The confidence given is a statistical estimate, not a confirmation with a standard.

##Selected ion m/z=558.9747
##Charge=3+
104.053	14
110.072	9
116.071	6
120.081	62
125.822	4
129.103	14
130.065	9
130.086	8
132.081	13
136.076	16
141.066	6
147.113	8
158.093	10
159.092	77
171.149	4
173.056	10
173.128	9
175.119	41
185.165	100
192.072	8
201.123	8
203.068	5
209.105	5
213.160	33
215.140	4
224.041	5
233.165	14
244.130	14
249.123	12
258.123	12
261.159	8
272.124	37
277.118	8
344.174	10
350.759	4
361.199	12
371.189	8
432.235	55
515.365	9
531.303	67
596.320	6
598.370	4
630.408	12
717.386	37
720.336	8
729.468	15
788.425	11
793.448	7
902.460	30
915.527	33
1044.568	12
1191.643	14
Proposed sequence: DGVVIFEGEVDVLKR - 0.99
PTMs: none; Formula: C75H123N19O24; Calculated monoisotopic mass: 1673.8988 Da; Precursor error: +2.0 ppm; Bonds covered: 9 of 14; Taxon: Bacillus subtilis; Measured neutral mass: 1673.902 Da; Order not fixed by the main ion series: D1-G2, G8-E9, V10-D11, V12-K14
Assignments: y1+ (175.12), y4+ (515.37), y6+ (729.47), y8+ (915.53), y9+ (1044.57), y10+ (1191.64), y10++ (596.32), b2+ (173.06), b3+ (272.12), b4+ (371.19), y1-NH3+ (158.09), a3+ (244.13), F immonium (120.08)

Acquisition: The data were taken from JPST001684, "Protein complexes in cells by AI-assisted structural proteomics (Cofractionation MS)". The specimen is from Bacillus subtilis subsp. subtilis str. 168. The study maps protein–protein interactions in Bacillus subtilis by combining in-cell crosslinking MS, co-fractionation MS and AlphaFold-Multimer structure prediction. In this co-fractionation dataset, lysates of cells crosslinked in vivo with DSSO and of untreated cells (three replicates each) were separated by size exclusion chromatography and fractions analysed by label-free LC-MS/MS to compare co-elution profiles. The sample: strain: 168. Cleavage enzyme: trypsin. MS instrument: Q Exactive.